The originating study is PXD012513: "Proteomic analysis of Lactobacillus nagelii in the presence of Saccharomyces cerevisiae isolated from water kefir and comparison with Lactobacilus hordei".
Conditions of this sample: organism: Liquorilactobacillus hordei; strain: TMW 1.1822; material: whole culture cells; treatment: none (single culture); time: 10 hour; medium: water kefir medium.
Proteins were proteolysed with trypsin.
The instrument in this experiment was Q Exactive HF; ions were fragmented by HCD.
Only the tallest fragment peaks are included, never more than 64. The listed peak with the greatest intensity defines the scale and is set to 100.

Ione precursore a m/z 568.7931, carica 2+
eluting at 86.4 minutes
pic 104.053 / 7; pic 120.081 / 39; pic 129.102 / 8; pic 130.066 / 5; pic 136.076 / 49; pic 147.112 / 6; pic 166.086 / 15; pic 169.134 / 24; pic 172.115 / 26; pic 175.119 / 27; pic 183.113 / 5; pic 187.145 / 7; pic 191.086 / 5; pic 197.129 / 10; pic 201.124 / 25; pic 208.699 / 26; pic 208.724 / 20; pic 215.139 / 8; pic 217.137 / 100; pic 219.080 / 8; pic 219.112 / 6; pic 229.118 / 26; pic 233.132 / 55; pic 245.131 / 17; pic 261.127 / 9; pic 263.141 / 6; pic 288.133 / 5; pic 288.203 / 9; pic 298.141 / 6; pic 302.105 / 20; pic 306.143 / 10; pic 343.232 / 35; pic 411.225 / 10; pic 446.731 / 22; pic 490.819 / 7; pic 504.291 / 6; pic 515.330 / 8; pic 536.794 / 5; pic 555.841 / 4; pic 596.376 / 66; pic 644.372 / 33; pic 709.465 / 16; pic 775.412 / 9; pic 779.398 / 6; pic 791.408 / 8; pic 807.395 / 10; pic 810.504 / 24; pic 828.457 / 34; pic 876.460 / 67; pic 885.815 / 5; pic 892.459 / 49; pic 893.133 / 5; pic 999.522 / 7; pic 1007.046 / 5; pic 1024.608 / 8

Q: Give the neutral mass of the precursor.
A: 1135.572 Da, the result of (m/z minus 1.00728) times 2.

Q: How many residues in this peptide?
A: The peptide is 9 residues long.

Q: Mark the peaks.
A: 175.119: y1 +R, 288.203: y2 +I, 515.330: y4 +NI, 644.372: y5 +E, 791.408: y6 +M(ox), 892.459: y7 +T, 446.731: y7++, 245.131: b2 +MI, 828.457: y7-CH4SO, 217.137: a2, 536.794: parent-CH4SO++, 104.053: immonium M

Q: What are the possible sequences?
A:
1. MITM(ox)ENIIR (95%)
Looks chimeric with: IDVTLPGVPVK, charge 2, m/z 569.35; its peaks: 147.112: y1, 229.118: b2, 343.232: y3, 596.376: y6, 709.465: y7, 810.504: y8, 1024.608: y10